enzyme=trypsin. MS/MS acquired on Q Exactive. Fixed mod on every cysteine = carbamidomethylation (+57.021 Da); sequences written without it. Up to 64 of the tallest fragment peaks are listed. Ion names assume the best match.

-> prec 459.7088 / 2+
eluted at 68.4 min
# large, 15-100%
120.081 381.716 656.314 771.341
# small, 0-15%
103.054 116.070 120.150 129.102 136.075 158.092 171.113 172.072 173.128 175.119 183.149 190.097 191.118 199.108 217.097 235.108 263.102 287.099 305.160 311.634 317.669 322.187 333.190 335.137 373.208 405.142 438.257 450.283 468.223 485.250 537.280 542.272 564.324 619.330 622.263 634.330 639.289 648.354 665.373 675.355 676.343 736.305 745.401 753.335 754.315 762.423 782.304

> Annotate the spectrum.
175.119 y1, 322.187 y2, 485.250 y3, 542.272 y4, 656.314 y5, 771.341 y6, 263.102 b2, 158.092 y1-NH3, 305.160 y2-NH3, 468.223 y3-NH3, 639.289 y5-NH3, 753.335 y6-H2O, 754.315 y6-NH3, 235.108 a2, 172.072 int NG, 287.099 int DNG, 335.137 int NGY, 120.081 imm F, 136.075 imm Y

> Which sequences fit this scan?
FDNGYFR
Match confidence: 99%

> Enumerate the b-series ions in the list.
b2.

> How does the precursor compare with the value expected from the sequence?
Theory gives m/z 459.7089; the error is then -0.1 ppm.

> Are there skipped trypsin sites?
The peptide contains none.